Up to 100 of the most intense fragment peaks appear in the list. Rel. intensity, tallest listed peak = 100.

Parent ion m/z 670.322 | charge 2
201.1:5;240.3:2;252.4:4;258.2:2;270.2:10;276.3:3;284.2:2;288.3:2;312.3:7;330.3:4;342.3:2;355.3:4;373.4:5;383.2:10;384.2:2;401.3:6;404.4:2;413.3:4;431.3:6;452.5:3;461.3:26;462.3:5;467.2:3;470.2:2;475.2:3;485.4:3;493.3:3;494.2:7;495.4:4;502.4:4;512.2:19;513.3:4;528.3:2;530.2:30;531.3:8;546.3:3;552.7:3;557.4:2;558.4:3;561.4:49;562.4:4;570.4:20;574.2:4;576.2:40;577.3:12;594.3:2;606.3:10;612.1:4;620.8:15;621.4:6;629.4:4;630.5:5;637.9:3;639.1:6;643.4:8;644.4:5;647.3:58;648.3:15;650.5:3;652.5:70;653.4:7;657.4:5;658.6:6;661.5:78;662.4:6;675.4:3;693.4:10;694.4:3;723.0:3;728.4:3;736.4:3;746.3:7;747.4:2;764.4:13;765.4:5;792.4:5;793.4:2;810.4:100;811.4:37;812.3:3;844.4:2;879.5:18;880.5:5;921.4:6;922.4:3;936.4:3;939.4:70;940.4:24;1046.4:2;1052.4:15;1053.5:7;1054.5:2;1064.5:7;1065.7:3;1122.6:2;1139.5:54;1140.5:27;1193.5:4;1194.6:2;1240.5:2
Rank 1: VTSLEYADGQEK (99%)
Modifications: none; Theoretical neutral mass: 1338.6303 Da; Intensity explained: 76%; Observed mass: 1338.629 Da
Interpreted peaks:
  201.1 b2
  258.2 y2-H2O
  270.2 b3-H2O
  276.3 y2
  288.3 b3
  383.2 b4-H2O
  384.2 b4-H2O 13C
  401.3 b4
  461.3 y4
  462.3 y4 13C
  502.4 a5
  512.2 b5-H2O
  530.2 b5
  531.3 b5 13C
  561.4 y10-H2O++
  570.4 y10++
  576.2 y5
  577.3 y5 13C
  620.8 y11++
  647.3 y6
  648.3 y6 13C
  661.5 precursor-H2O++
  675.4 b6-H2O
  693.4 b6
  694.4 b6 13C
  736.4 a7
  746.3 b7-H2O
  747.4 b7-H2O 13C
  764.4 b7
  765.4 b7 13C
  792.4 y7-H2O
  810.4 y7
  811.4 y7 13C
  879.5 b8
  880.5 b8 13C
  921.4 y8-H2O
  936.4 b9
  939.4 y8
  940.4 y8 13C
  1046.4 b10-H2O
  1052.4 y9
  1053.5 y9 13C
  1064.5 b10
  1065.7 b10 13C
  1122.6 y10-NH3
  1139.5 y10
  1140.5 y10 13C
  1193.5 b11
  1194.6 b11 13C
  1240.5 y11

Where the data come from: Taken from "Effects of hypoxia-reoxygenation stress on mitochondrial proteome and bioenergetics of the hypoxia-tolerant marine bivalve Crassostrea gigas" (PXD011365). Sample species: Magallana gigas. Sample conditions: material: gill mitochondria; extract: phosphoprotein-enriched mitochondrial proteins. The proteins underwent trypsin digestion. Low-resolution MS/MS; allow 0.5 m/z on fragment masses.